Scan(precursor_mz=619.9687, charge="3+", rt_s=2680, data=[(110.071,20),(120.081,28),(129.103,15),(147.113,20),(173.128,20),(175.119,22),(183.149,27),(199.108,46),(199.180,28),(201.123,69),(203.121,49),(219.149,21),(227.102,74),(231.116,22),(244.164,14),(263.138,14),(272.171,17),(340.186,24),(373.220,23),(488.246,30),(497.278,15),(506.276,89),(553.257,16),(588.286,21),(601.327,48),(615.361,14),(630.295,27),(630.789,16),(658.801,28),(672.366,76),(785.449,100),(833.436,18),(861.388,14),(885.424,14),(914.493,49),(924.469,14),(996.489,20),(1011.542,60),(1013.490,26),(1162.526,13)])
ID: MVTPLGPGPFSADHEFR (0.99)
Modified residues: none
Calculated mass: 1856.8880 Da
Precursor mass error: -2.0 ppm
Source protein: Ephrin type-A receptor 1 (EPHA1, A0A3Q1MJW2)
Protein positions: 522-538
Protein's organism: Bos taurus
Order not fixed by the main ion series: M1-V2, T3-L5, P9-F10, S11-D13, H14-F16
Peak annotations: 203.121 = a2, 658.801 = y12²⁺, 120.081 = imm F, 630.295 = y11²⁺, 175.119 = y1, 231.116 = b2, 588.286 = y4, 110.071 = imm H, 553.257 = y9²⁺, 861.388 = y7, 1162.526 = y10
Likely co-fragmented peptide: DLPELALDTPR, 2+, precursor 620.33. Ions: 272.171 = y2, 373.220 = y3, 488.246 = y4, 601.327 = y5, 672.366 = y6, 785.449 = y7, 914.493 = y8, 1011.542 = y9

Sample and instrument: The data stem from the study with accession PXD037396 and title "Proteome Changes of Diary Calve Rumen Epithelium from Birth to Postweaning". Taxon: Bos taurus. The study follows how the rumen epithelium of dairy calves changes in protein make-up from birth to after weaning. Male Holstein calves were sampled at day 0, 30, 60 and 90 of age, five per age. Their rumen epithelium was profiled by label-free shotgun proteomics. Conditions of this sample: strain: Holstein; material: rumen epithelium. The sample was digested using trypsin. Spectra were recorded on Q Exactive HF using HCD fragmentation.